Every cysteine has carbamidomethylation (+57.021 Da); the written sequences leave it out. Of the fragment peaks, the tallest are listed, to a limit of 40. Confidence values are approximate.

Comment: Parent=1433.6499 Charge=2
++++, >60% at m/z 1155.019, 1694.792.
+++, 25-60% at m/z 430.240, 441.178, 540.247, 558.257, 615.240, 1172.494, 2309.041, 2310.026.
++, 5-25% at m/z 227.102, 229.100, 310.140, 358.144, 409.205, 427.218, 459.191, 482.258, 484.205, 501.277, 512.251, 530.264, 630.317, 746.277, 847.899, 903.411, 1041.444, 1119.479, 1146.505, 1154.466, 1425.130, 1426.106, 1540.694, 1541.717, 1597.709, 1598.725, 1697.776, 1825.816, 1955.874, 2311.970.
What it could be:
1. MPETVPQEEMPGPPLNSESGEEAPTGR [90%]
Modified residues: none | Elemental formula: C119H188N32O46S2 | Theoretical neutral mass: 2865.2797 Da | Share of listed intensity explained: 80% | Protein: DNA-directed RNA polymerase I subunit RPA34 (POLR1G, O15446) | Protein positions: 472-498 | Organism: Homo sapiens | Measured neutral mass: 2865.285 Da
Peaks accounted for: y4 (430.240), y5 (501.277), y6 (630.317), y9 (903.411), y11 (1119.479), y17 (1694.792), y17²⁺ (847.899), y18 (1825.816), y22 (2309.041), y22²⁺ (1155.019), b2 (229.100), b3 (358.144), b4 (459.191), b5 (558.257), b9 (1041.444), b10 (1172.494), y22-NH3²⁺ (1146.505), b4-H2O (441.178), b5-H2O (540.247), b10-H2O (1154.466), a5 (530.264), prec-NH3²⁺ (1425.130), PE internal (227.102), PETV internal (427.218), PQEE internal (484.205), PQEEM internal (615.240), y22 M+1 (2310.026)

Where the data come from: organism=Homo sapiens. The proteins were cleaved with trypsin. The technique used to fragment the peptides was HCD.